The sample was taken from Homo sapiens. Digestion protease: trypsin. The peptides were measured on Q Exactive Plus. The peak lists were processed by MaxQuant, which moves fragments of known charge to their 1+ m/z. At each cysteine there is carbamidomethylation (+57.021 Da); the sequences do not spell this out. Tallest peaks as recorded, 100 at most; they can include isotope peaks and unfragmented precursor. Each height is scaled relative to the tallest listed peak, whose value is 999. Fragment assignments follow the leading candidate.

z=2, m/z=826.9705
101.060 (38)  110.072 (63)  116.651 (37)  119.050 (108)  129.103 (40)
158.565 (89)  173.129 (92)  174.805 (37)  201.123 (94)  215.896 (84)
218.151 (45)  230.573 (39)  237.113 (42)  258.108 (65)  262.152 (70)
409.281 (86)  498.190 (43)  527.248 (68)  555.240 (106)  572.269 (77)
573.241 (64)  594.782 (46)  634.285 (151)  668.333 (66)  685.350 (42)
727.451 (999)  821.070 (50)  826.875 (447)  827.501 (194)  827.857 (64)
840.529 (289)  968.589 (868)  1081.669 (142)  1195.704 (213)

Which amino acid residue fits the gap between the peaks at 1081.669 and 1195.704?
Observed 114.035, residue mass 114.043, matched to asparagine (N).

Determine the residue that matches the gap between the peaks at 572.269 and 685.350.
The observed gap, 113.081, agrees with the residue mass of leucine or isoleucine (L/I), 113.084.

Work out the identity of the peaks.
y2 +SR = 262.15 | y7 = 727.45 | y8 +L = 840.53 | y9 +Q = 968.59 | y10 +I = 1081.67 | y11 +N = 1195.70 | b2 +SL = 201.12 | b5 +EQN = 572.27 | b6 +I = 685.35 | b5-NH3 = 555.24 | b6-NH3 = 668.33 | a2 = 173.13 | internal EQ = 258.11

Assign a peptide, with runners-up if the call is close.
SLEQNIQLPAALLSR (prob. 0.99)